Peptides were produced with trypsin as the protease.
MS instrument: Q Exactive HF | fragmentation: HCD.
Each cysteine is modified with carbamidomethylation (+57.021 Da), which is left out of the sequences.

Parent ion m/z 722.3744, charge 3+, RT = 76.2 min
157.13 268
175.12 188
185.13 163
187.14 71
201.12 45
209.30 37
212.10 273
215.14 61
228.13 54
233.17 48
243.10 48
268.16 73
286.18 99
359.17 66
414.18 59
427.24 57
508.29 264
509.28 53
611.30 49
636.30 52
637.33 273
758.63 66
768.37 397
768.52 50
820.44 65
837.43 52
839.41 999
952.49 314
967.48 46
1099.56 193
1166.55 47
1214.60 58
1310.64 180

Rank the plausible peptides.
ALTLDNINPNFIAMEYAVR
Confidence: 99%

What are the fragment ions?
839.41: y7, 768.37: y6, 952.49: y8, 637.33: y5, 212.10: int. NP, 157.13: a2, 508.29: y4, 1099.56: y9, 175.12: y1, 185.13: b2, 286.18: b3, 268.16: b3-H2O, 187.14: int. LT-CO, 359.17: int. PNF, 215.14: int. LT, 228.13: int. NI, 611.30: b6-NH3

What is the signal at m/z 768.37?
For m/z 768.37, the assignment is y6: the last 6 residues (MEYAVR), charge 1+.

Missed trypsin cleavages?
No missed sites.

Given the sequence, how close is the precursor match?
m/z (calc) = 722.3735; error = +1.2 ppm.